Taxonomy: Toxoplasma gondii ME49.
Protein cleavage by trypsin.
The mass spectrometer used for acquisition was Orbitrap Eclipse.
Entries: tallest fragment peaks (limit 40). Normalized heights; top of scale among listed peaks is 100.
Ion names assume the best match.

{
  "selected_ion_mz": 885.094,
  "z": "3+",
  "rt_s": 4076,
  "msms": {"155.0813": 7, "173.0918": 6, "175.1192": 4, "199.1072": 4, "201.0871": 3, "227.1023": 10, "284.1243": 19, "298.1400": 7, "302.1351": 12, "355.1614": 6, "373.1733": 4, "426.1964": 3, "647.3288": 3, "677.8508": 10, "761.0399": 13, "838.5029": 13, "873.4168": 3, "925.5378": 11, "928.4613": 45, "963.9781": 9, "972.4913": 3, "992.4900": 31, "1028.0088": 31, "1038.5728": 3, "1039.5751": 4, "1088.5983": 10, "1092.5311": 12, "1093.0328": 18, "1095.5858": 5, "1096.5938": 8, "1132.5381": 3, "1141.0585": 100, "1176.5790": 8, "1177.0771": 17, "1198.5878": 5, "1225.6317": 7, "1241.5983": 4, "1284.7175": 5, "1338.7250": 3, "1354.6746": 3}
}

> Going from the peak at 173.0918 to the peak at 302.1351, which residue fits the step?
A difference of 129.0433 is observed; it matches glutamate (E), residue mass 129.0426.

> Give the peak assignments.
175.1192 y1 +R
647.3288 y6
873.4168 y8 +PE
972.4913 y9 +V
1198.5878 y11 +PE
1354.6746 y12 +R
677.8508 y12^2
928.4613 y17^2
963.9781 y18^2 +A
992.4900 y19^2 +G
1028.0088 y20^2 +A
1092.5311 y21^2 +E
1141.0585 y22^2 +P
1176.5790 y23^2 +A
173.0918 b2 +AT
302.1351 b3 +E
373.1733 b4 +A
1132.5381 y22-NH3^2
155.0813 b2-H2O
284.1243 b3-H2O
355.1614 b4-H2O
199.1072 internal-PE-CO
201.0871 internal-EA
227.1023 internal-PE
298.1400 internal-EAP
426.1964 internal-PEAGA
1093.0328 y21^2 M+1
1177.0771 y23^2 M+1

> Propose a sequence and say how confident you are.
ATEAPEAGAPFAADRPEVPEC(+57.02)AAGIR, 0.99

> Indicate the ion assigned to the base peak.
The identity of the m/z 1141.0585 peak is y22^2: the last 22 residues (PEAGAPFAADRPEVPECAAGIR), charge 2+.

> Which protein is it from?
Uncharacterized protein (TGME49_275990, S8GTN7), residues 755 to 780.